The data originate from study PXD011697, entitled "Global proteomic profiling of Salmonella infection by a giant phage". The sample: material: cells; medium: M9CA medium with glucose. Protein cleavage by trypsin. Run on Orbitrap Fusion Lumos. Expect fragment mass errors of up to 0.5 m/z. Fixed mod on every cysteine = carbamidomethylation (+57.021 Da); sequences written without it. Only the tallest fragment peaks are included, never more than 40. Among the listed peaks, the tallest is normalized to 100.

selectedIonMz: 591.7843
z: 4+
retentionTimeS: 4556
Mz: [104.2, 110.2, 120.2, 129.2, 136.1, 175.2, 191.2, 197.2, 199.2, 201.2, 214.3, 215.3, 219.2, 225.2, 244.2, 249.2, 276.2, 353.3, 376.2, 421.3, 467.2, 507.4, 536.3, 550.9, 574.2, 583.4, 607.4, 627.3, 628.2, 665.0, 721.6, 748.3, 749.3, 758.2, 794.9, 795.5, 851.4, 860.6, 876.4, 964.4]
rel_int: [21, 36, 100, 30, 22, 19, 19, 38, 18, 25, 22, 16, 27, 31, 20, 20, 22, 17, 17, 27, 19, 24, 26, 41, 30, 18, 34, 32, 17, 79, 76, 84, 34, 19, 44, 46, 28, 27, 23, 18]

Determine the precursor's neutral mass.
The expression (m/z − 1.00728) × 4 evaluates to 2363.108 Da.

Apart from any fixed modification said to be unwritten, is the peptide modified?
Modifications to report: none.

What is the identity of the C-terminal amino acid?
It is arginine (R).

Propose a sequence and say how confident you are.
QLGADCMFLDISHKPDDFVR
Probability correct: 0.99
Next best: none

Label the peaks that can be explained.
175.2 is y1; 421.3 is y3; 536.3 is y4; 748.3 is y6; 876.4 is y7; 507.4 is y8^2; 550.9 is y9^2; 607.4 is y10^2; 665.0 is y11^2; 721.6 is y12^2; 794.9 is y13^2; 860.6 is y14^2; 574.2 is y14^3; 851.4 is y14-18^2; 225.2 is b2-17; 353.3 is b4-17; 467.2 is b5-18; 758.2 is b7-18; 214.3 is a2; 627.3 is y15^3 or b6-18; 104.2 is imm(M); 110.2 is imm(H); 120.2 is imm(F); 749.3 is y6 iso1

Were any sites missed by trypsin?
No missed cleavages.

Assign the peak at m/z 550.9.
m/z 550.9 represents y9^2, namely the last 9 residues (SHKPDDFVR), charge 2+.

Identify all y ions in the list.
y1, y3, y4, y6, y7, y8, y9, y10, y11, y12, y13 and y14.